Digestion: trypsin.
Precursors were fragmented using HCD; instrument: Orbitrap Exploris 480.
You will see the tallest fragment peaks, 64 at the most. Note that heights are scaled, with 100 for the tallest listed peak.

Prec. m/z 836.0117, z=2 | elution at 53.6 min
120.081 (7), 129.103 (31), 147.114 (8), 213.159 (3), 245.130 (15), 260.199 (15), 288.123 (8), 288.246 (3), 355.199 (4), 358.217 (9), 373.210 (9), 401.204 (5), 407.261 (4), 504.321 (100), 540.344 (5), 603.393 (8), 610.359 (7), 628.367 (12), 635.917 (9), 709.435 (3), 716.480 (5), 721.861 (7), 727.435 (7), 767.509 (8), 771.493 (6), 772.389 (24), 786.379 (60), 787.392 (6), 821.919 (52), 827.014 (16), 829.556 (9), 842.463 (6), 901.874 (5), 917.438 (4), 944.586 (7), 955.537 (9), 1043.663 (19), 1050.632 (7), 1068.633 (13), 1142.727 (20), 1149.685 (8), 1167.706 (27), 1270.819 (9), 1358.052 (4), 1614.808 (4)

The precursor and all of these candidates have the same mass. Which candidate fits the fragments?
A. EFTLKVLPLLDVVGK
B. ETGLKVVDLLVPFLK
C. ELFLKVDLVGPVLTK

ETGLKVVDLLVPFLK (B). b and y ions matched to peaks: 2 for A, 21 for B and 2 for C.

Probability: 99%
Matched peaks: 120.081 (imm F); 129.103 (y1-H2O); 147.114 (y1); 213.159 (internal LV); 245.130 (internal PF); 260.199 (y2); 288.123 (b3); 358.217 (internal PFL); 373.210 (a4); 401.204 (b4); 407.261 (y3); 504.321 (y4); 603.393 (y5); 610.359 (b6-H2O); 628.367 (b6); 635.917 (y11^2); 709.435 (b7-H2O); 716.480 (y6); 727.435 (b7); 771.493 (y14^2); 827.014 (precursor-H2O^2); 829.556 (y7); 842.463 (b8); 944.586 (y8); 955.537 (b9); 1043.663 (y9); 1050.632 (b10-H2O); 1068.633 (b10); 1142.727 (y10); 1149.685 (b11-H2O); 1167.706 (b11); 1270.819 (y11)